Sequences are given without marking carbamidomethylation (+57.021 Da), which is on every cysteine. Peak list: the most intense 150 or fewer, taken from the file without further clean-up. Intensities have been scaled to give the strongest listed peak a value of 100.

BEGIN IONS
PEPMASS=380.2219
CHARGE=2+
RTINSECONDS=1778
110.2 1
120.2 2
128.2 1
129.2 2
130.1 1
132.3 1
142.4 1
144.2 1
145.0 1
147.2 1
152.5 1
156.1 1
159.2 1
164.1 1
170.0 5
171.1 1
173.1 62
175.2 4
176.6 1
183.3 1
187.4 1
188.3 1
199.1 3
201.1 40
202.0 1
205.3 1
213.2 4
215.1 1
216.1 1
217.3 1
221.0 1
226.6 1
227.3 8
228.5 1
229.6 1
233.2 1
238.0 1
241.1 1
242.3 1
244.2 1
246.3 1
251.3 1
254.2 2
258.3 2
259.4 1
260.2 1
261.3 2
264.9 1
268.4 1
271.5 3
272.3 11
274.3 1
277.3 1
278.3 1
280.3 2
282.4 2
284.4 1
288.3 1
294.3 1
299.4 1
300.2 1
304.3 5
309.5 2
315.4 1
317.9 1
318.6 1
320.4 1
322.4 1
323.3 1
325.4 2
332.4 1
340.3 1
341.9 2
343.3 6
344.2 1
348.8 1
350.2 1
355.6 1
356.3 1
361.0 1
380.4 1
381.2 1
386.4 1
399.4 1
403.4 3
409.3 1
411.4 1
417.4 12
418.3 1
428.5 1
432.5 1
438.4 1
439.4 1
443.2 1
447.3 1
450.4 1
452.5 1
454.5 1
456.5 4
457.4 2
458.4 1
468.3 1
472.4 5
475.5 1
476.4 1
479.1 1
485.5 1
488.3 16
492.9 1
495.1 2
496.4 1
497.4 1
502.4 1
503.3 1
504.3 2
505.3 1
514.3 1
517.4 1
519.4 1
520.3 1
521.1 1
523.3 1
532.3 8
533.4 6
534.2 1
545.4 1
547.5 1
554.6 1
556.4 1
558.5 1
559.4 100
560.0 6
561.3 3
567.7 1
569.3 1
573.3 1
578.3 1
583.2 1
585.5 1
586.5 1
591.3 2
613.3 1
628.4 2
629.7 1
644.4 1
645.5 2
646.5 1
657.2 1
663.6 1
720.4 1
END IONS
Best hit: SLAALER (0.95)
Modifications: none | Formula: C32H58N10O11 | Theoretical neutral mass: 758.4287 Da | Mass error: +0.8 ppm | Explained intensity: 65% | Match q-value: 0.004 | Stretches of unproven order: S1-L2
What each peak is: y1 175.2; y2 304.3; y3 417.4; y4 488.3; y5 559.4; y5^2 280.3; b2 201.1; b3 272.3; b4 343.3; b5 456.5; b4-H2O 325.4; a2 173.1; y3 M+1 418.3; b5 M+1 457.4

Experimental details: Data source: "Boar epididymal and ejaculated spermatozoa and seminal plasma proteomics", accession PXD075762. The analysed material came from Sus scrofa domesticus. SDS protein extraction, SDS-PAGE (4-20%) cut into 20 bands, in-gel digestion, C18 zip-tip cleanup; nanoLC (PepMap C18 50 cm, 90 min gradient) on LTQ Orbitrap Velos, positive DDA top-20 CID. Experimental condition: strain: Pietrain; material: epididymal spermatozoa; health: mature fertile; fraction: gel band 16; extract: SDS extraction, SDS-PAGE in-gel tryptic digest. The sample was digested using trypsin. Mass spectrometer: LTQ Orbitrap Velos. Fragmentation method: CID. Fragment tolerance: 0.5 m/z.